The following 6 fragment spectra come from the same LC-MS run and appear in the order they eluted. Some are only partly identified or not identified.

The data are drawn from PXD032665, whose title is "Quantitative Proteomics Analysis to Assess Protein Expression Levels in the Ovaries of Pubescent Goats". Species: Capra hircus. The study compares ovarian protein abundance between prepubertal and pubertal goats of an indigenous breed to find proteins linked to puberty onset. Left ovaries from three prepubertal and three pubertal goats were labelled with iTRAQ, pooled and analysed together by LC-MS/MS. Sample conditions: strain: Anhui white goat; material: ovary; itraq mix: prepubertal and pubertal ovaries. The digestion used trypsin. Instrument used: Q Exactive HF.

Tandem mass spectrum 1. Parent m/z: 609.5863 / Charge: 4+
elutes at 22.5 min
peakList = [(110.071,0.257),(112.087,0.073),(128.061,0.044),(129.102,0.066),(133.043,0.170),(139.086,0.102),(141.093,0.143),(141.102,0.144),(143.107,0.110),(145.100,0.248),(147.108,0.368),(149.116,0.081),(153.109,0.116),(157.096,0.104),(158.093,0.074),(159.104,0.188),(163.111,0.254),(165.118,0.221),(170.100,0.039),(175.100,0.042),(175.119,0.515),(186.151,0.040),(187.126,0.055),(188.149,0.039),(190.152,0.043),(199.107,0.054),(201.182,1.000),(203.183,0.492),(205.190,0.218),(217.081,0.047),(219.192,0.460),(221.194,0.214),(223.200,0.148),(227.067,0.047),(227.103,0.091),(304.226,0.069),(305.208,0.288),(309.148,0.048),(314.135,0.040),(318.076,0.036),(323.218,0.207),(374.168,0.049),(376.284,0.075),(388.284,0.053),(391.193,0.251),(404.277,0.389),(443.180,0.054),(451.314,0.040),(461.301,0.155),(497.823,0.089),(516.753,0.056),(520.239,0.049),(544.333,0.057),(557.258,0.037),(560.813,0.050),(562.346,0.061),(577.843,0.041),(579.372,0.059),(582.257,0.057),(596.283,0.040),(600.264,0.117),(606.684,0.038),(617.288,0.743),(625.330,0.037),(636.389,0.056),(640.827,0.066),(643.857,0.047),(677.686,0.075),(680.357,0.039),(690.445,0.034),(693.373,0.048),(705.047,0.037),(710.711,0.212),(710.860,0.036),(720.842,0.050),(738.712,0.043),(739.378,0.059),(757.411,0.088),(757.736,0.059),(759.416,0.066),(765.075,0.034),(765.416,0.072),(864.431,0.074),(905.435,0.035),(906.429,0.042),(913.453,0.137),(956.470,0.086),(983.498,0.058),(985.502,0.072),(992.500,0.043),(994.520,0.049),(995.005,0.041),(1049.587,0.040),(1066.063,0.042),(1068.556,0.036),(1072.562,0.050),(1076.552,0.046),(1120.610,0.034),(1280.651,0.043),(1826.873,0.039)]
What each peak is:
112.087	Imm-R-NH3
133.043	Imm-C(cam)
158.093	y1-NH3
175.119	y1
305.208	cleaved tag
309.148	y5++
314.135	int. PES
374.168	y3-NH3
376.284	a1
391.193	y3
404.277	b1
461.301	b2
497.823	b4++
520.239	y4
544.333	b3-H2O
560.813	y7++
562.346	b3
577.843	b5++
600.264	y5-NH3
606.684	b8+++
617.288	y5
640.827	y8++
677.686	y12+++
693.373	b7++
720.842	y9++
1049.587	y6
1120.610	y7
1280.651	y8
Assignment: [iTRAQ8plex]-VGTK[iTRAQ8plex]C[Carbamidomethyl]C[Carbamidomethyl]AK[iTRAQ8plex]PESER at M+1
Est. probability: 99%

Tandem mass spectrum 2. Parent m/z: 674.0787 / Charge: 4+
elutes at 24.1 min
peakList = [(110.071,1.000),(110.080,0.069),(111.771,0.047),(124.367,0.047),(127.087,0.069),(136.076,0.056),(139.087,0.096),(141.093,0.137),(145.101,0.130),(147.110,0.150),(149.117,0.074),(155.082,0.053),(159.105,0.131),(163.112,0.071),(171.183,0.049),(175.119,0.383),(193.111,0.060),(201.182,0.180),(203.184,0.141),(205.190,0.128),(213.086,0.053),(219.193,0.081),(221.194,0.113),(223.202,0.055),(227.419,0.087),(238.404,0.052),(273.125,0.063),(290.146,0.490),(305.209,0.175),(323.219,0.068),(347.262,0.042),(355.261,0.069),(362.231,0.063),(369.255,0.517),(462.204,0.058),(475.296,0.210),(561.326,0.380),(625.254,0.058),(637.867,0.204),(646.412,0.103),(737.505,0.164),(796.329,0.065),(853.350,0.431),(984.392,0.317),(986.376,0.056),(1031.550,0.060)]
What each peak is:
110.071	Imm-H
127.087	int. GP-CO
136.076	Imm-Y
155.082	int. GP
175.119	y1
213.086	int. PD
273.125	y2-NH3
290.146	y2
369.255	b1++
475.296	b3++
625.254	y5
637.867	b8++
737.505	b1
796.329	y7
853.350	y8
984.392	y9
Assignment: [iTRAQ8plex]-K[iTRAQ8plex]PDGPGGGPGGSHMGGNYGDDR
Est. probability: 90%

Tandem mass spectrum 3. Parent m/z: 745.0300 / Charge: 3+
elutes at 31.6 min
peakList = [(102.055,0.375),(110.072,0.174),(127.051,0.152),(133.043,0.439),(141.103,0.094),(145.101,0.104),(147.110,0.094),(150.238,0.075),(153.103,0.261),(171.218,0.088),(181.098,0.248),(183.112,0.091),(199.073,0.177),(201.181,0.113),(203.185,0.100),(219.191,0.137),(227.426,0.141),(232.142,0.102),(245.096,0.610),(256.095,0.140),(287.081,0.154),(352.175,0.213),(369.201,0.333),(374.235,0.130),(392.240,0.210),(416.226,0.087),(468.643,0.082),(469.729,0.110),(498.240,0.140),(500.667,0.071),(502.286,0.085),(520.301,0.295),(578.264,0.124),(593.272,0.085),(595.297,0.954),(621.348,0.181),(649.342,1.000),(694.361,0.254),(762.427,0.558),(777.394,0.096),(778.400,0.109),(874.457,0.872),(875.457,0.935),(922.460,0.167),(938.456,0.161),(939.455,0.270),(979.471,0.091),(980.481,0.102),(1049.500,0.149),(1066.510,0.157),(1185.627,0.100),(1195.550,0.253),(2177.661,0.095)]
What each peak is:
102.055	Imm-E
110.072	Imm-H
133.043	Imm-C(cam)
232.142	y2
245.096	int. PM[Oxidation]
352.175	y3-NH3
369.201	y3
392.240	b1
469.729	y8++
498.240	y4
502.286	b2-H2O
520.301	b2
578.264	y5-NH3
595.297	y5
621.348	a3
649.342	b3
694.361	y6
762.427	b4
777.394	y7-CH4SO
778.400	y7-CH4SO M+1
874.457	y8-CH4SO
875.457	y8-CH4SO M+1
922.460	b5
938.456	y8
939.455	y8 M+1
979.471	b6
980.481	b6 M+1
1049.500	b7-NH3
1066.510	b7
1195.550	b8
Assignment: [iTRAQ8plex]-SQELC[Carbamidomethyl]GSEVPM[Oxidation]VPEHGR at M+1
Est. probability: 65%
Not ruled out: [iTRAQ8plex]-SQELC[Carbamidomethyl]GSEVP[Oxidation]MVPEHGR at M+1 [35%]

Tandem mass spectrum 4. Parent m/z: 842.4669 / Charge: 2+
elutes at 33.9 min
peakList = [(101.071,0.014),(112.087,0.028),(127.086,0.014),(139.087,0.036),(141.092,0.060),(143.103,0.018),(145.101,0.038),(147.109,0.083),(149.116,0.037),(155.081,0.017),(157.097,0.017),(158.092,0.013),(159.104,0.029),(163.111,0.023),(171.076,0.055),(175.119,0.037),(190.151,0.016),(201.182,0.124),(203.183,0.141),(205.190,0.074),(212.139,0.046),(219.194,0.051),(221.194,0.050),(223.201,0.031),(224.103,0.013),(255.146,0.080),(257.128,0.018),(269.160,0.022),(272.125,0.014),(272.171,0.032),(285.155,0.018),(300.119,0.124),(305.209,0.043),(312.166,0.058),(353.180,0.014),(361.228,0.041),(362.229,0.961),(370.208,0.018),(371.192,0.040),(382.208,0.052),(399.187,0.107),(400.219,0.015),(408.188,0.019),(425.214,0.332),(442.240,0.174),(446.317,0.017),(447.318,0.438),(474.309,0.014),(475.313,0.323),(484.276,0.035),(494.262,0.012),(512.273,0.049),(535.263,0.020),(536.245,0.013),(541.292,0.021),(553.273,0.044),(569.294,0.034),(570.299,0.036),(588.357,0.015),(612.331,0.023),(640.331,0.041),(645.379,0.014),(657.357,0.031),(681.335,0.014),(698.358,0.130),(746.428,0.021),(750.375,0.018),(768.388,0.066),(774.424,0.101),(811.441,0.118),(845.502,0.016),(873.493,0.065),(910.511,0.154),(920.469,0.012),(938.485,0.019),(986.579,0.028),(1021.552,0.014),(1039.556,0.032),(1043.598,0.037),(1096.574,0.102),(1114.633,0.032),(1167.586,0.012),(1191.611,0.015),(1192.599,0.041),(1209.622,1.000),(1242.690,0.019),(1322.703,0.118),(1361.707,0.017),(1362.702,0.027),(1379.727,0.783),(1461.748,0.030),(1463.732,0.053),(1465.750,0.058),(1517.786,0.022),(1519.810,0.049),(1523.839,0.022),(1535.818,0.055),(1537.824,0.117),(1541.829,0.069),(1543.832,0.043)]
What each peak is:
101.071	Imm-Q
112.087	Imm-R-NH3
127.086	int. GP-CO
155.081	int. GP
158.092	y1-NH3
171.076	int. P[Oxidation]G
175.119	y1
255.146	y2-NH3
272.171	y2
300.119	int. P[Oxidation]GE
312.166	y3-NH3
362.229	b1
370.208	int. LGAQ
399.187	int. P[Oxidation]GEV
425.214	y4-NH3
442.240	y4
447.318	a2
475.313	b2
512.273	int. P[Oxidation]GEVL
553.273	y5-NH3
569.294	int. P[Oxidation]GEVLG
570.299	y5
588.357	b3
645.379	b4
681.335	y7-NH3
698.358	y7
746.428	a5
774.424	b5
811.441	y8
845.502	a6
873.493	b6
910.511	y9
986.579	b7
1021.552	y10-H2O
1039.556	y10
1043.598	b8
1096.574	y11
1114.633	b9
1191.611	y12-H2O
1192.599	y12-NH3
1209.622	y12
1242.690	b10
1322.703	y13
Assignment: [iTRAQ8plex]-GLP[Oxidation]GEVLGAQP[Oxidation]GPR
Est. probability: 75%
Not ruled out: another sequence or form [25%]

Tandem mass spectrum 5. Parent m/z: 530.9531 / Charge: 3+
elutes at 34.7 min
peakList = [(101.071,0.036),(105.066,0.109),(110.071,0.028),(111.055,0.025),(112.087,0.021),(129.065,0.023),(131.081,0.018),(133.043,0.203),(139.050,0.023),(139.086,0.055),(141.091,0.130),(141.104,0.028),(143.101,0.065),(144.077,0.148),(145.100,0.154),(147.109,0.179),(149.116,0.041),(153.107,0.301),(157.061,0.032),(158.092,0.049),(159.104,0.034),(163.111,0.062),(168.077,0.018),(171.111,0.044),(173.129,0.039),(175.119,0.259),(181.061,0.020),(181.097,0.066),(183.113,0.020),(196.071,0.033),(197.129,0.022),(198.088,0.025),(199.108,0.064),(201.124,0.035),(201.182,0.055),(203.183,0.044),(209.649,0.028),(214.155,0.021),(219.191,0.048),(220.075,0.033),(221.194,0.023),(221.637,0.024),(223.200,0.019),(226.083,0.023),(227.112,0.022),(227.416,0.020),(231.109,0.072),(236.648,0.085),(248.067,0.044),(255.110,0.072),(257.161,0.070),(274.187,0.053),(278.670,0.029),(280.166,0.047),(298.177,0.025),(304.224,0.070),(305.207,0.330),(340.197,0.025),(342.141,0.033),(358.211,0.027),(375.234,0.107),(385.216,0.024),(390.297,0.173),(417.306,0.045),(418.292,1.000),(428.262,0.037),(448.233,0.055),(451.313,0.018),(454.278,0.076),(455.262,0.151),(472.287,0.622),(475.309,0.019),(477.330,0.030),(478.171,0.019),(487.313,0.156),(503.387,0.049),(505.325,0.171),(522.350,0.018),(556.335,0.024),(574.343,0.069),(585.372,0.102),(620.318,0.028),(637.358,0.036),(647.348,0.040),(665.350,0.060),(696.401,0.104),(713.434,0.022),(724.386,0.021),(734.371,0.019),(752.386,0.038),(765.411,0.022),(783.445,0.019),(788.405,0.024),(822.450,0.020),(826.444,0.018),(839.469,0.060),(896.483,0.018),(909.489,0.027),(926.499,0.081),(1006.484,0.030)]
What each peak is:
101.071	Imm-Q
112.087	Imm-R-NH3
133.043	Imm-C(cam)
158.092	y1-NH3
171.111	int. PT-CO
173.129	int. TV-CO
175.119	y1
181.097	int. PT-H2O
183.113	int. TV-H2O
198.088	int. S[Dehydrated]Q
199.108	int. PT
201.124	int. TV
220.075	int. SC[Carbamidomethyl]-CO
236.648	y4++
248.067	int. SC[Carbamidomethyl]
255.110	int. GS[Dehydrated]Q
257.161	y2-NH3
274.187	y2
280.166	int. PTV-H2O
298.177	int. PTV
342.141	int. SGS[Dehydrated]Q
358.211	y3-NH3
375.234	y3
390.297	a1
418.292	b1
454.278	y4-H2O
455.262	y4-NH3
472.287	y4
477.330	a2
487.313	b2-H2O
505.325	b2
585.372	y5
637.358	a3
647.348	b3-H2O
665.350	b3
696.401	y6-NH3
713.434	y6
734.371	b4-H2O
752.386	b4
765.411	y7-NH3
822.450	y8-NH3
839.469	y8
909.489	y9-NH3
926.499	y9
1006.484	b7
Assignment: [iTRAQ8plex]-ISC[Carbamidomethyl]SGS[Dehydrated]QLPTVR
Est. probability: 85%
Not ruled out: another sequence or form [15%]

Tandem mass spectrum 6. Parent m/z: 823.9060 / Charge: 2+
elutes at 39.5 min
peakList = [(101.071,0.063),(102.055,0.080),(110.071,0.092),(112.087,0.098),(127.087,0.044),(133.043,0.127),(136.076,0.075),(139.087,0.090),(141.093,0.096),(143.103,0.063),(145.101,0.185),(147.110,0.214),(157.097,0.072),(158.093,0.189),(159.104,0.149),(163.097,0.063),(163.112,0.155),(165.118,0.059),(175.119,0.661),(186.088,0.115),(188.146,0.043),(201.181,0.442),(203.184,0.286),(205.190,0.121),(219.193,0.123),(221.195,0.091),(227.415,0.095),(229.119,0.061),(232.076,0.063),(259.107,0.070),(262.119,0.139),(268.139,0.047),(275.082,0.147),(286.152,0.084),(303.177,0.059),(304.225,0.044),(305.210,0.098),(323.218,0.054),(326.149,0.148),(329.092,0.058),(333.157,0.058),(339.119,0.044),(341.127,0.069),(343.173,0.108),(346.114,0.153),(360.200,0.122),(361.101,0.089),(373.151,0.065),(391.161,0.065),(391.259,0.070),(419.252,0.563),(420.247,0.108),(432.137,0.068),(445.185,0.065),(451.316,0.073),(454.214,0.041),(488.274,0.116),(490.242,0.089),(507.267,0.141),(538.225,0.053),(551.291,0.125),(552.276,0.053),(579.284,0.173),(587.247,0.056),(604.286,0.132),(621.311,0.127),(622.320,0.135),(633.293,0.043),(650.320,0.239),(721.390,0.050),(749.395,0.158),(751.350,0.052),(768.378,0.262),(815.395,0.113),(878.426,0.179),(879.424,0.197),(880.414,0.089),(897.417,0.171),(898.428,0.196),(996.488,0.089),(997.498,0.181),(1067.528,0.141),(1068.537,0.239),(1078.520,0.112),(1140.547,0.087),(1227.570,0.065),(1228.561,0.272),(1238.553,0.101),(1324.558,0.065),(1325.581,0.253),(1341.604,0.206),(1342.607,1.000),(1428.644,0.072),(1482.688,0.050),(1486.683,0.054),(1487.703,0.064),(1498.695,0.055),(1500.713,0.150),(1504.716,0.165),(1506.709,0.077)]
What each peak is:
101.071	Imm-Q
102.055	Imm-E
112.087	Imm-R-NH3
133.043	Imm-C(cam)
158.093	y1-NH3
175.119	y1
286.152	y2-NH3
303.177	y2
305.210	cleaved tag
333.157	int. FGQ
343.173	y3-NH3
360.200	y3
373.151	int. EFN-H2O
391.161	int. EFN
391.259	a1
419.252	b1
490.242	y4-NH3
507.267	y4
551.291	a2
579.284	b2
604.286	y5-NH3
621.311	y5
622.320	a3
633.293	b3-NH3
650.320	b3
749.395	b4
751.350	y6-NH3
768.378	y6
878.426	b5
879.424	y7-H2O
897.417	y7
996.488	y8
997.498	y8 M+1
1067.528	y9
1068.537	y9 M+1
1227.570	y10
Assignment: [iTRAQ8plex]-NC[Carbamidomethyl]AVEFNFGQR at M+1
Est. probability: 99%